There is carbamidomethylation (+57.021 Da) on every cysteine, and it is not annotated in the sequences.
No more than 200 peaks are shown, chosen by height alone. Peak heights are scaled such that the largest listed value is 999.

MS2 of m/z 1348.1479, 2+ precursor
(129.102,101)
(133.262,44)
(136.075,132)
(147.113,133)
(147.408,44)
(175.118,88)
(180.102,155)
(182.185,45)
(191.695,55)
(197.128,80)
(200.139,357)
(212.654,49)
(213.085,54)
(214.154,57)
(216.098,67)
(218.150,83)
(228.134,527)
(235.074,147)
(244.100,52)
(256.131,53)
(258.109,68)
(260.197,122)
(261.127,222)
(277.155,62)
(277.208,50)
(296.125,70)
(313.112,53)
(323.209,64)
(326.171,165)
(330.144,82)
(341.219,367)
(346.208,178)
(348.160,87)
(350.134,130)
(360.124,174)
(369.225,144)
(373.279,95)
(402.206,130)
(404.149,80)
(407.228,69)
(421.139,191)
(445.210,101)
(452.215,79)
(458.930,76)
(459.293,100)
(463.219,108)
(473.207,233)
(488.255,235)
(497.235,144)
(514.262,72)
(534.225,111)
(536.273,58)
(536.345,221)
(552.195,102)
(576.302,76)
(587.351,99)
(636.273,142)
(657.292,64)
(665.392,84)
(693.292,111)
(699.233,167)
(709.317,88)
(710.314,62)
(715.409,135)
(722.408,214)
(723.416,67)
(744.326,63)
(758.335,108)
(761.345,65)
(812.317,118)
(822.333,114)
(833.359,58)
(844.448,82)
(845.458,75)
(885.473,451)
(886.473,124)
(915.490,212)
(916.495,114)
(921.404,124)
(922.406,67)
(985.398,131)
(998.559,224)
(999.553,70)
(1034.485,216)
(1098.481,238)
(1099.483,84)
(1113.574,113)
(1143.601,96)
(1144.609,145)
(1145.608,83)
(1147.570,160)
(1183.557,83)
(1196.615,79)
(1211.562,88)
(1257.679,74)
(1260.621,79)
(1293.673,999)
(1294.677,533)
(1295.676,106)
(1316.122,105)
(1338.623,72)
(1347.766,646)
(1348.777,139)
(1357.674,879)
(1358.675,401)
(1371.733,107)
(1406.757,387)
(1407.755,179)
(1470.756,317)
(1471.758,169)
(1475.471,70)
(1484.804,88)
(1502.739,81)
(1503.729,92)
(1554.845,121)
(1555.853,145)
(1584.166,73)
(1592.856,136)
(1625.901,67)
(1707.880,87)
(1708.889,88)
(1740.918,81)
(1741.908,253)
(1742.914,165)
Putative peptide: NIIM(ox)SGEYDSVLPM(ox)DIYGEYLIK
Certainty: 99%
Modifications: oxidation on M4 and oxidation on M14 | Error: +0.1 ppm | Cleavages seen: 16 of 22 | Protein match: Na(+)-translocating NADH-quinone reductase subunit A (nqrA, A0A2M8TJM8) | Protein positions: 376-398 | Organism: Prevotella intermedia | Measured neutral mass: 2694.281 Da | Residues the ladder does not order: N1-I2, S5-E7, Y8-V11
Identified fragments: {"147.113": "y1", "260.197": "y2", "373.279": "y3", "536.345": "y4", "665.392": "y5", "722.408": "y6", "885.473": "y7", "998.559": "y8", "1113.574": "y9", "1260.621": "y10", "1357.674": "y11", "1470.756": "y12", "228.134": "b2", "341.219": "b3", "488.255": "b4", "761.345": "b7", "1338.623": "b12", "129.102": "y1-H2O", "1196.615": "y10-CH4SO", "1293.673": "y11-CH4SO", "1406.757": "y12-CH4SO", "1592.856": "y14-CH4SO", "1707.880": "y15-CH4SO", "323.209": "b3-H2O", "744.326": "b7-NH3", "200.139": "a2", "348.160": "int. IM(ox)S", "350.134": "int. GEY", "360.124": "int. PM(ox)D", "421.139": "int. M(ox)SGE", "463.219": "int. IYGE", "473.207": "int. LPM(ox)D", "636.273": "int. PM(ox)DIY", "693.292": "int. PM(ox)DIYG", "136.075": "imm(Y)", "723.416": "y6 13C", "886.473": "y7 13C", "1294.677": "y11-CH4SO 13C", "1295.676": "y11-CH4SO 13C2", "1358.675": "y11 13C", "1407.755": "y12-CH4SO 13C", "1471.758": "y12 13C", "1708.889": "y15-CH4SO 13C"}

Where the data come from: The sample was prepared from Prevotella intermedia ATCC 25611 = DSM 20706. Sample details: strain: ATCC 25611; medium: brain-heart infusion and tryptic soy broth with hemin, vitamin K and cysteine; time: 24 h growth. Protease: trypsin. Acquisition was done on Orbitrap Fusion Lumos.